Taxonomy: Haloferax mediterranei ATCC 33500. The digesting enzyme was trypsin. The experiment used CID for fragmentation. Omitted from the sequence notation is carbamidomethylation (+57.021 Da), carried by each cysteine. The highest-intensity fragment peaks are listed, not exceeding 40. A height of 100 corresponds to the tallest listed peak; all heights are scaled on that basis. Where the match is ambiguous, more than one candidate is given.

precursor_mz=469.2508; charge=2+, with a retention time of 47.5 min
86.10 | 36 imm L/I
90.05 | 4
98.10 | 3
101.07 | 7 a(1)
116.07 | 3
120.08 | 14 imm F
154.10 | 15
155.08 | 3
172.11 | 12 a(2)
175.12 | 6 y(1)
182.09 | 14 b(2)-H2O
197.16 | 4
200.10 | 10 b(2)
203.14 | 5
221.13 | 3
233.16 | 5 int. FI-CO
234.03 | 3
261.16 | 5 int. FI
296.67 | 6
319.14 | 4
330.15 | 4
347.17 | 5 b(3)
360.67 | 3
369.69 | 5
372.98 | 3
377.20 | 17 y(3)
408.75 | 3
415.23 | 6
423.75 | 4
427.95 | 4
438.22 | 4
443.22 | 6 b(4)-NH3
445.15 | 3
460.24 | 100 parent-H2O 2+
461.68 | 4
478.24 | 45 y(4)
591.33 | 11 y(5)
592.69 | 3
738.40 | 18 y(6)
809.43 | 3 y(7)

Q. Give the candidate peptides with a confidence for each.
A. QAFITAMR
Confidence: near certain

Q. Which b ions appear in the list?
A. b2 and b3.

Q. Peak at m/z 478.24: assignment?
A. m/z 478.24 = y(4); the last 4 residues (TAMR), charge 1+.

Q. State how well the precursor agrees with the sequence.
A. The m/z should be 469.2498 in theory, so the error is +2.1 ppm.